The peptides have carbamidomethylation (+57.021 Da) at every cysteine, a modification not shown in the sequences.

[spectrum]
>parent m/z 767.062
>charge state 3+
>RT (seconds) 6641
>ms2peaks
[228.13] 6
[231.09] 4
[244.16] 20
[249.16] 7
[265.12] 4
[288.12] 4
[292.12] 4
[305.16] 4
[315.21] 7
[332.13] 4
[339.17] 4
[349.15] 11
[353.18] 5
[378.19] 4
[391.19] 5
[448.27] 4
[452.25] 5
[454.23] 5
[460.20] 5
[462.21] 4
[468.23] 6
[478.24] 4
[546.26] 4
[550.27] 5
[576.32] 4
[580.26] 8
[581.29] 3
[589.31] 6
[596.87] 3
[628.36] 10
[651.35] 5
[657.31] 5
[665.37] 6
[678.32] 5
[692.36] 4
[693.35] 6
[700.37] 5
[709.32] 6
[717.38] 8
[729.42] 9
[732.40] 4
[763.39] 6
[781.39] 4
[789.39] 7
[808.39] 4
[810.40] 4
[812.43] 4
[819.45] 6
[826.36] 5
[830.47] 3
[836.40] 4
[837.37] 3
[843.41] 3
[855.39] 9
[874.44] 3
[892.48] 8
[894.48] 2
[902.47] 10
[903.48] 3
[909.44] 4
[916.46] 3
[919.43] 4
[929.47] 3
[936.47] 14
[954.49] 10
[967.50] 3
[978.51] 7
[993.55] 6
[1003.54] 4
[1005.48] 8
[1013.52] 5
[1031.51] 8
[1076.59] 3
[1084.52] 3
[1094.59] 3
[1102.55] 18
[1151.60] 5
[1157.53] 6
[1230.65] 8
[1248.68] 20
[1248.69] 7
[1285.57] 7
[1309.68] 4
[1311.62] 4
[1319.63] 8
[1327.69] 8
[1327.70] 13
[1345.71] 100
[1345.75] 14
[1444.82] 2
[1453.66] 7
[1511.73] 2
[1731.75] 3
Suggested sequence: LYTEGYQVPPGTTYTAIEAPK
How sure: 90%
Next best: -
Theoretical neutral mass: 2298.1420 Da
Matched intensity: 38%
Neutral mass: 2298.164 Da
Order taken from the database: L1-Q7, A16-E18, P20-K21
What each peak is: 244.16 -> y(2), 315.21 -> y(3), 628.36 -> y(6), 729.42 -> y(7), 892.48 -> y(8), 1094.59 -> y(10), 1151.60 -> y(11), 1345.71 -> y(13), 855.39 -> b(7), 1230.65 -> y(12)-H2O, 1327.69 -> y(13)-H2O, 1084.52 -> y(20)-H2O++, 546.26 -> b(5)-H2O, 709.32 -> b(6)-H2O, 837.37 -> b(7)-H2O, 936.47 -> b(8)-H2O, 249.16 -> a(2), 288.12 -> int TEG, 349.15 -> int GYQ, 454.23 -> int PPGTT

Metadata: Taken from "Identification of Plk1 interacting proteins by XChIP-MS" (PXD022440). The sample is from Xenopus laevis. Formaldehyde cross-linked nuclei, sonication, immunoprecipitation with anti-Plk1 or pre-immune serum on protein A Sepharose, short SDS-PAGE, in-gel trypsin digestion; nanoRSLC C18 75 cm, 180 min gradient, TripleTOF 4600, DDA top 20 CID. Experimental condition: material: chromatin immunoprecipitate from sperm nuclei replicated in egg extract; extract: formaldehyde cross-linked chromatin immunoprecipitation, in-gel tryptic digest. Peptides were generated by digestion with trypsin. The measurements were made on TripleTOF 4600.